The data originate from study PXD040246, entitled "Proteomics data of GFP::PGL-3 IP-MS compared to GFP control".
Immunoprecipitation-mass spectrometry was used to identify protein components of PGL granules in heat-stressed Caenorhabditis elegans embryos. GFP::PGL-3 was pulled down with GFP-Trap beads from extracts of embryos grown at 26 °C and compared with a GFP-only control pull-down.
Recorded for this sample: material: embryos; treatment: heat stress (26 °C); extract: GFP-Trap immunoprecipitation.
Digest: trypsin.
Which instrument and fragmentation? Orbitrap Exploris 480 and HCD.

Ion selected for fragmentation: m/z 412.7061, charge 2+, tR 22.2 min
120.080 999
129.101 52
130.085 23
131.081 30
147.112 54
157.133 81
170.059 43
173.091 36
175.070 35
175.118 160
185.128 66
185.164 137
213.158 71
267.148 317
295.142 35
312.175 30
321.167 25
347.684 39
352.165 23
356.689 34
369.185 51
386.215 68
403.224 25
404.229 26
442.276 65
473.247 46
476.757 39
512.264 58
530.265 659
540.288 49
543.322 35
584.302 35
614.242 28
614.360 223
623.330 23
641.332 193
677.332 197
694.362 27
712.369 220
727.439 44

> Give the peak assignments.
{"immonium F": 120.080, "y_5": 530.265, "a_2": 267.148, "y_6": 677.332, "y_1": 175.118, "y_3": 386.215, "y_3-17": 369.185, "y_4": 473.247, "b_2": 295.142, "b_3": 352.165}

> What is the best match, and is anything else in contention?
FFGSPNR
Probability correct: 99%

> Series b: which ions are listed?
b2 and b3.

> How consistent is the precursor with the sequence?
Compared with the calculated m/z (412.7061), the error amounts to 0.0 ppm.

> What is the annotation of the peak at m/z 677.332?
The signal at m/z 677.332 is annotated y_6: the last 6 residues (FGSPNR), charge 1+.

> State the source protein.
Cyclin-dependent kinase 7 (cdk-7, G5EFV5), residues 154 to 160.